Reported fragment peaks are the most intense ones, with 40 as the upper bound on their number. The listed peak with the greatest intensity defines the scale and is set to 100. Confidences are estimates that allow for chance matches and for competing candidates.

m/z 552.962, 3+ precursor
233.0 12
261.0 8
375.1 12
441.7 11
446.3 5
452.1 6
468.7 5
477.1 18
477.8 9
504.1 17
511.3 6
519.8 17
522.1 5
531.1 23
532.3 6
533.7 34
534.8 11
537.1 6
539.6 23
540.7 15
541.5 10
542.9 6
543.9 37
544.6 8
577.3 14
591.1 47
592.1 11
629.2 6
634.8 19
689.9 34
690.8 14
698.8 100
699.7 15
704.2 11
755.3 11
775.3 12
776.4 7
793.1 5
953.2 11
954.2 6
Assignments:
| m/z | ion |
|---|---|
| 233.0 | a_2 |
| 261.0 | b_2 |
| 375.1 | y_3 |
| 441.7 | b_7++ |
| 452.1 | y_8++ |
| 477.1 | b_8++ |
| 504.1 | y_4 or b_4 |
| 533.7 | b_9++ |
| 577.3 | y_10++ or b_10++ |
| 591.1 | y_5 |
| 592.1 | y_5 M+1 |
| 634.8 | y_11++ |
| 689.9 | y_12-H2O++ |
| 698.8 | y_12++ |
| 704.2 | y_6 |
| 755.3 | y_13++ |
| 775.3 | y_7 |
| 776.4 | y_7 M+1 |
Likeliest peptide: FLQDHIQALSESIR, confident
Elemental formula: C73H117N21O23; Cleavages seen: 8 of 13; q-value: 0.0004; Source protein: Beta-glucosidase (KP509_30G014000, A0A8T2R1U6); Position in protein: 407-420; Protein's organism: Ceratopteris richardii; Neutral mass: 1655.864 Da

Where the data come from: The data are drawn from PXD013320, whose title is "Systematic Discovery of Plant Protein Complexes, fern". Source species: Ceratopteris richardii. Recorded for this sample: run type: fraction series; material: frond extract; extract: native extract, size exclusion chromatography. The digesting enzyme was trypsin. The instrument was Orbitrap Fusion. Expect fragment mass errors of up to 0.5 m/z.